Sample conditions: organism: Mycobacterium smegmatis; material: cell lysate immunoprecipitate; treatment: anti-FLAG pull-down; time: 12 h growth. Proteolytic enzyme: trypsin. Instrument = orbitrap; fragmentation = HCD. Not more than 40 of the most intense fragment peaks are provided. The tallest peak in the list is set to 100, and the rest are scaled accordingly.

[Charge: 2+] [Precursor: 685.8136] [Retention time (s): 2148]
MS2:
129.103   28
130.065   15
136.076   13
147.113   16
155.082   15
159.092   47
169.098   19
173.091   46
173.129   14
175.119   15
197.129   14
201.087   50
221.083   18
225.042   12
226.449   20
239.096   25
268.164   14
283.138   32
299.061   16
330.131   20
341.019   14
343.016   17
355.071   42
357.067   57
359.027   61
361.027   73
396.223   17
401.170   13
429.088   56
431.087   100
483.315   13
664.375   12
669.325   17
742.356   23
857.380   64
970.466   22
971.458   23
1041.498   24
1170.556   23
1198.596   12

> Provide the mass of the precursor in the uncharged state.
Multiplying (m/z − 1.00728) by 2 gives a neutral mass of 1369.613 Da.

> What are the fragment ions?
* 175.12 = y1
* 742.36 = y6
* 857.38 = y7
* 970.47 = y8
* 1041.50 = y9
* 1170.56 = y10
* 201.09 = b2
* 330.13 = b3
* 401.17 = b4
* 173.09 = a2

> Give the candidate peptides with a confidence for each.
AEEAIN[Deamidated]SGFFER
Estimated probability: 0.99

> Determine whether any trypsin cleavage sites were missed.
No missed cleavages.